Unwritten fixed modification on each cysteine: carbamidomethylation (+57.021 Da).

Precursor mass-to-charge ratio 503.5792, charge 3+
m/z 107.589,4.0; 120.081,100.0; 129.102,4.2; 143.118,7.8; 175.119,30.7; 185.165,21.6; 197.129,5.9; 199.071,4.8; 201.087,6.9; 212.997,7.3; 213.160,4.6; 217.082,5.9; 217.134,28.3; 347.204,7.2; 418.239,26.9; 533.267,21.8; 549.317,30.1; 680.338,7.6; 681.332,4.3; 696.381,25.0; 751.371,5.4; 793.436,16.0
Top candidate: ELSEVAEAFDAATR
Confidence: 0.90
PTMs: none
Molecular formula: C64H101N17O25
Calculated mass: 1507.7155 Da
Error: +0.2 ppm
Matched intensity: 59%
Bonds covered: 6 of 13
Residues the ladder does not order: E1-E7, A12-T13
Interpreted peaks: 120.081 -> Imm-F, 175.119 -> y(1), 199.071 -> SE-H2O internal, 201.087 -> AE internal, 217.082 -> SE internal, 347.204 -> y(3), 418.239 -> y(4), 533.267 -> y(5), 680.338 -> y(6), 681.332 -> y(13)-H2O 2+, 751.371 -> y(7)

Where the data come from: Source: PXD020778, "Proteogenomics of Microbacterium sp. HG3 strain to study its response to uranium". The sample originates from Microbacterium sp. Proteins were cut into peptides with trypsin. Analysis was carried out on Q Exactive HF.